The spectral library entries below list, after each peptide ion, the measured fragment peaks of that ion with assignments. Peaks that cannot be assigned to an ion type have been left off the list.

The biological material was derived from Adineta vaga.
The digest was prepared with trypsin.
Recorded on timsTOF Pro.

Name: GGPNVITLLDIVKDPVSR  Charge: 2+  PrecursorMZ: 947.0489
397.221=1.3% a5
408.189=1.7% b5-NH3
425.215=3.1% b5
458.274=7.3% y4
521.272=1.1% b6-NH3
538.299=2.6% b6
573.300=2.1% y5
639.346=1.7% b7
701.395=2.1% y6
734.417=2.2% b8-H2O
752.431=2.2% b8
800.465=2.4% y7
865.517=1.4% b9
913.546=2.0% y8
1028.573=3.5% y9
1141.659=3.1% y10
1254.742=1.3% y11
1355.793=2.8% y12
1435.819=1.1% b14
1468.878=2.8% y13
1779.042=2.2% y16
1893.084=100.0% precursor
Conf.: 99%